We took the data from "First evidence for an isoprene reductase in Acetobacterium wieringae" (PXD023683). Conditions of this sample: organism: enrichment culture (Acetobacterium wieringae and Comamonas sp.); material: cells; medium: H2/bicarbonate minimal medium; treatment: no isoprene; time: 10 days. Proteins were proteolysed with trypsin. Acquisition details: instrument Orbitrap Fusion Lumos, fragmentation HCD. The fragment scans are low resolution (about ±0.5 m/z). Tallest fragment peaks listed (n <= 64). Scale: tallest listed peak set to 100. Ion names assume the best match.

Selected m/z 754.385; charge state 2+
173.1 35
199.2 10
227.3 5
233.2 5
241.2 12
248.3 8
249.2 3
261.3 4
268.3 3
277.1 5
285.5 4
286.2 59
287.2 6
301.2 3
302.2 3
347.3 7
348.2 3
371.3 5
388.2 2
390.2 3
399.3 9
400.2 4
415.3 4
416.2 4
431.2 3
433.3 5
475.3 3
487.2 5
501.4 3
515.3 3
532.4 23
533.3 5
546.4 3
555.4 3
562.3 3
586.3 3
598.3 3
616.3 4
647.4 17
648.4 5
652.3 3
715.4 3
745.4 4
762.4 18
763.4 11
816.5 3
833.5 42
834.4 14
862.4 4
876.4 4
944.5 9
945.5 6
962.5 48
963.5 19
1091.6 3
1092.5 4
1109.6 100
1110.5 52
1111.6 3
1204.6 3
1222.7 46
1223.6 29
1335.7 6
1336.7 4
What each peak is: y2 +TK (248.3); y3 +V (347.3); y4 +Q (475.3); y5 +G (532.4); y6 +D (647.4); y7 +D (762.4); y8 +A (833.5); y9 +E (962.5); y10 +F (1109.6); y10++ (555.4); y11 +I (1222.7); y12 +I (1335.7); b2 +TA (173.1); b3 +I (286.2); b4 +I (399.3); b5 +F (546.4); y5-NH3 (515.3); y8-NH3 (816.5); y9-H2O (944.5); y10-H2O (1091.6); y10-NH3 (1092.5); y11-H2O (1204.6); b3-H2O (268.3); a4 (371.3); y5 iso1 (533.3); y6 iso1 (648.4); y7 iso1 (763.4); y8 iso1 (834.4); y9 iso1 (963.5); y10 iso1 (1110.5); y11 iso1 (1223.6); y12 iso1 (1336.7)
Leading candidate: TAIIFEADDGQVTK
Confidence: 99%
PTMs: none; Elemental formula: C66H106N16O24; Share of listed intensity explained: 81%; Stretches of unproven order: T1-A2, T13-K14